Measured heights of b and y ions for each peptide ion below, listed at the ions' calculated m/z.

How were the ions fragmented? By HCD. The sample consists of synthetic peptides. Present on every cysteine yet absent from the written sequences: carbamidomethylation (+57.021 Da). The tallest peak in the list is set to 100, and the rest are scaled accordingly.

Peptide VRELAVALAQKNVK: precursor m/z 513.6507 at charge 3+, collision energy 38
#1 1179.721 = 0.5 b11
#2 1051.626 = 3.6 b10
#3 970.604 = 0.9 y9
#4 923.567 = 5.8 b9
#5 871.536 = 11.2 y8
#6 852.530 = 11.2 b8
#7 800.499 = 13.8 y7
#8 739.446 = 77.4 b7
#9 696.920 = 0.7 b13++
#10 687.415 = 44.0 y6
#11 668.409 = 65.3 b6
#12 647.385 = 4.9 b12++
#13 616.378 = 14.2 y5
#14 590.364 = 0.5 b11++
#15 569.341 = 100.0 b5
#16 498.303 = 18.0 b4
#17 488.319 = 20.6 y4
#18 485.806 = 0.6 y9++
#19 436.272 = 3.3 y8++
#20 426.769 = 0.6 b8++
#21 400.753 = 6.9 y7++
#22 385.219 = 7.0 b3
#23 360.224 = 22.5 y3
#24 344.211 = 10.9 y6++
#25 334.708 = 2.6 b6++
#26 308.692 = 1.4 y5++
#27 285.174 = 2.9 b5++
#28 256.177 = 3.8 b2
#29 249.655 = 0.4 b4++
#30 246.181 = 4.2 y2
#31 147.113 = 13.3 y1

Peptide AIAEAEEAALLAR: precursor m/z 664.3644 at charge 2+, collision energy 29
#1 1153.610 = 0.5 b12
#2 1143.600 = 63.1 y11
#3 1082.573 = 0.5 b11
#4 1072.563 = 30.9 y10
#5 969.489 = 1.8 b10
#6 943.521 = 64.1 y9
#7 872.484 = 50.0 y8
#8 856.405 = 3.6 b9
#9 785.368 = 4.2 b8
#10 743.441 = 41.1 y7
#11 714.330 = 3.6 b7
#12 628.846 = 1.0 y12++
#13 614.398 = 40.7 y6
#14 585.288 = 6.2 b6
#15 572.304 = 4.6 y11++
#16 543.361 = 33.8 y5
#17 536.785 = 1.4 y10++
#18 472.324 = 23.0 y4
#19 456.245 = 10.2 b5
#20 436.745 = 0.8 y8++
#21 385.208 = 28.3 b4
#22 372.224 = 0.7 y7++
#23 359.240 = 28.7 y3
#24 307.703 = 0.1 y6++
#25 256.166 = 55.4 b3
#26 246.156 = 25.3 y2
#27 185.128 = 100.0 b2
#28 175.119 = 12.6 y1

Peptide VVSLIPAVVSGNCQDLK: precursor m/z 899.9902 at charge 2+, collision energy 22
#1 1652.868 = 0.5 b16
#2 1600.836 = 0.9 y15
#3 1513.804 = 0.3 y14
#4 1400.720 = 3.0 y13
#5 1287.636 = 100.0 y12
#6 1190.583 = 2.2 y11
#7 1119.546 = 2.9 y10
#8 1020.478 = 9.6 y9
#9 965.603 = 1.4 b10
#10 921.409 = 8.2 y8
#11 834.377 = 5.8 y7
#12 800.922 = 1.6 y15++
#13 779.503 = 3.7 b8
#14 777.356 = 1.2 y6
#15 757.406 = 0.5 y14++
#16 700.864 = 3.2 y13++
#17 680.434 = 1.3 b7
#18 663.313 = 0.8 y5
#19 644.322 = 21.6 y12++
#20 609.397 = 0.7 b6
#21 512.344 = 51.8 b5
#22 503.282 = 0.5 y4
#23 399.260 = 34.3 b4
#24 375.224 = 0.6 y3
#25 286.176 = 3.4 b3
#26 260.197 = 2.1 y2
#27 199.144 = 2.8 b2
#28 147.113 = 2.5 y1

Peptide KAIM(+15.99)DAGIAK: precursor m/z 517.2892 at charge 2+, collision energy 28
#1 905.476 = 100.0 y9
#2 887.466 = 53.2 b9
#3 834.439 = 60.3 y8
#4 816.428 = 61.4 b8
#5 721.355 = 39.4 y7
#6 703.344 = 36.5 b7
#7 646.323 = 5.4 b6
#8 575.286 = 31.7 b5
#9 574.320 = 17.4 y6
#10 459.293 = 51.0 y5
#11 453.242 = 4.4 y9++
#12 417.723 = 11.6 y8++
#13 408.718 = 2.0 b8++
#14 388.255 = 8.5 y4
#15 352.176 = 4.0 b7++
#16 331.234 = 4.0 y3
#17 313.223 = 16.4 b3
#18 218.150 = 68.3 y2
#19 200.139 = 30.7 b2
#20 147.113 = 68.2 y1

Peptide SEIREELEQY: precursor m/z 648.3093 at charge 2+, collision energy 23
#1 1114.537 = 44.5 b9
#2 1079.537 = 7.4 y8
#3 986.479 = 100.0 b8
#4 966.453 = 5.0 y7
#5 857.436 = 59.9 b7
#6 744.352 = 21.1 b6
#7 615.310 = 4.4 b5
#8 557.772 = 40.9 b9++
#9 540.272 = 2.5 y8++
#10 493.743 = 25.8 b8++
#11 486.267 = 5.2 b4
#12 439.182 = 5.7 y3
#13 429.222 = 4.4 b7++
#14 372.680 = 2.3 b6++
#15 310.140 = 27.0 y2
#16 217.082 = 13.9 b2
#17 182.081 = 25.6 y1